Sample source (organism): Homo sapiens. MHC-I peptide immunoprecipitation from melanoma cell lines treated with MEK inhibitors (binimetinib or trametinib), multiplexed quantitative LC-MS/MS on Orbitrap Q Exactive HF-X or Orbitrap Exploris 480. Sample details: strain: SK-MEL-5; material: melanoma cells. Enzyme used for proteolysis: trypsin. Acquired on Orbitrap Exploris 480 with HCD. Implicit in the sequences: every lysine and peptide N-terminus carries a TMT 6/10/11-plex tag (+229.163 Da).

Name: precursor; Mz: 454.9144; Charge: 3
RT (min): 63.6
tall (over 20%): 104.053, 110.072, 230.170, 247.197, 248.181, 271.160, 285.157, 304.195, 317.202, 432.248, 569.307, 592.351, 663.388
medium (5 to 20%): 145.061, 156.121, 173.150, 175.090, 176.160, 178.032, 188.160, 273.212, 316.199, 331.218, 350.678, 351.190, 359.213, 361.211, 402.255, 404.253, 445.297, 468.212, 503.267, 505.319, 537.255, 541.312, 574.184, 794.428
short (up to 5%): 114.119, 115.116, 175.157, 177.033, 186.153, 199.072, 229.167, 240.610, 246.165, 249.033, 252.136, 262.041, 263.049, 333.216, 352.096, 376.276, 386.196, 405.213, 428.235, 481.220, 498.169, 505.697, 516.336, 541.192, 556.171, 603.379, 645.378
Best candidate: MAHMASKE
Confidence in the match: very high, 99%
Modified residues: only the fixed ones
Calculated monoisotopic mass: 1361.7201 Da
Precursor error: +0.9 ppm
Backbone bonds with an ion: 6 of 7
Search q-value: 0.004
Source protein: Glyceraldehyde-3-phosphate dehydrogenase (GAPDH, P04406)
Residues: 328-335
Species: Homo sapiens
Precursor neutral mass: 1361.721 Da
Specificity: one end was not made by the enzyme
Stretches of unproven order: K7-E8
Fragment annotation:
230.170,intact tag
432.248,b2
110.072,imm. H
285.157,b3^2
569.307,b3
663.388,y4
592.351,y3
104.053,imm. M
361.211,b1
541.312,a3
505.319,y2
794.428,y5
404.253,a2
350.678,b4^2
445.297,int(SK)
386.196,b5^2
333.216,a1
645.378,y4-18
516.336,int(ASK)